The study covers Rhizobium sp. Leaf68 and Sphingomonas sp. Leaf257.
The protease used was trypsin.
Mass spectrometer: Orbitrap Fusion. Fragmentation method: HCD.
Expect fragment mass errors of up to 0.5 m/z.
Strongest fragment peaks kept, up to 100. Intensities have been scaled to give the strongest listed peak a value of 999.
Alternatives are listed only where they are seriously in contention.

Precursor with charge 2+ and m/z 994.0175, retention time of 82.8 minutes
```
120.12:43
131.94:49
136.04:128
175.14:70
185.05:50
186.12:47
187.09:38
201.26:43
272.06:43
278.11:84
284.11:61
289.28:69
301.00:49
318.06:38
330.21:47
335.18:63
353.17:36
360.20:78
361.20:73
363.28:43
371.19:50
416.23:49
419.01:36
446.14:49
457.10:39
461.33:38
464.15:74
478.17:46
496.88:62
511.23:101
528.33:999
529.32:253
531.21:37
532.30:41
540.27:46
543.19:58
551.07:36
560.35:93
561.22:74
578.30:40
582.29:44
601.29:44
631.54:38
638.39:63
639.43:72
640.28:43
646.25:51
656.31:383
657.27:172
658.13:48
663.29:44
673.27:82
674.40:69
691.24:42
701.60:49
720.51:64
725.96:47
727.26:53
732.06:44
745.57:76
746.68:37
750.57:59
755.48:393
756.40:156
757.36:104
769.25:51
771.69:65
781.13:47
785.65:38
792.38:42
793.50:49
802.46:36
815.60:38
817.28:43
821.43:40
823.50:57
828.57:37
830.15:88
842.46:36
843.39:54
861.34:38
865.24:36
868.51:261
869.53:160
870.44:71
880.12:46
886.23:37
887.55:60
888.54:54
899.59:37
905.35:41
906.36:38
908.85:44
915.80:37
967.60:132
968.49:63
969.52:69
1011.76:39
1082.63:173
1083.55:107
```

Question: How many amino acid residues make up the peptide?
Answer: Residues: 19.

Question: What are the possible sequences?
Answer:
#1 GGYGQDLTLDVIVQPAANR - confident, 99%

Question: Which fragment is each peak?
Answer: 136.04 is immonium Y, 175.14 is y1, 278.11 is b3, 289.28 is y2, 335.18 is b4, 360.20 is y3, 446.14 is b5-NH3, 511.23 is y5-NH3, 528.33 is y5, 529.32 is y5 iso1, 560.35 is b6-H2O, 578.30 is b6, 638.39 is y6-H2O, 656.31 is y6, 657.27 is y6 iso1, 663.29 is a7, 673.27 is b7-H2O, 691.24 is b7, 755.48 is y7, 756.40 is y7 iso1, 792.38 is b8, 868.51 is y8, 869.53 is y8 iso1, 905.35 is b9, 967.60 is y9, 968.49 is y9 iso1, 1082.63 is y10, 1083.55 is y10 iso1

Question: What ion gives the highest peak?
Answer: The signal at m/z 528.33 is annotated y5: the last 5 residues (PAANR), charge 1+.